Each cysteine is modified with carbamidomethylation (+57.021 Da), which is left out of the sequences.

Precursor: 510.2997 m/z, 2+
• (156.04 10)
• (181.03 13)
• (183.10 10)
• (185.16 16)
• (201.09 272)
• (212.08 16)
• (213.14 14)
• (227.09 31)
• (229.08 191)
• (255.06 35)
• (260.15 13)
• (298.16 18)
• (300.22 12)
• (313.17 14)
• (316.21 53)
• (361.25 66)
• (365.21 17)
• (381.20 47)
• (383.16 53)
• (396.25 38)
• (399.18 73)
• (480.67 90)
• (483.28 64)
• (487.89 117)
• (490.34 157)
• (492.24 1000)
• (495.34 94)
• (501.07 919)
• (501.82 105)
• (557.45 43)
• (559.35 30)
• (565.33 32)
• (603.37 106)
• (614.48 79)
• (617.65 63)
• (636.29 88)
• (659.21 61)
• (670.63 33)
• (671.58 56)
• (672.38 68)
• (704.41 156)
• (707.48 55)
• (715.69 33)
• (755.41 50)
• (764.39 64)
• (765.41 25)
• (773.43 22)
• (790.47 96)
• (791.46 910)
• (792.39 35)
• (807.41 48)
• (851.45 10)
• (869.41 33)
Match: DLSTIEPLK[+4.0251]
Probability: 0.50
Lower-ranked matches: DISTLEPLK[+4.0251] [0.50]
Mass alone cannot separate the I and L versions.
Neutral mass: 1018.585 Da
Fragment matches under the best match: {"a2": 201.09, "b2": 229.08, "b3-H2O": 298.16, "b3": 316.21, "y3": 361.25, "y7(2+)": 396.25, "b4-H2O": 399.18, "y4": 490.34, "p-H2O(2+)": 501.07, "y5": 603.37, "b6": 659.21, "y6": 704.41, "y7-H2O": 773.43, "y7": 791.46, "y7 isotope": 792.39, "b8-H2O": 851.45, "b8": 869.41}

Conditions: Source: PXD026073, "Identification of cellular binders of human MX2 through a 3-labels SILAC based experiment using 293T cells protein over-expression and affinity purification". Sample from Homo sapiens. Conditions of this sample: strain: 293T; material: cell lysate; extract: streptavidin affinity purification. Protease: trypsin. Mass spectrometer used: LTQ Orbitrap Velos. Fragment m/z values are accurate only to about 0.5.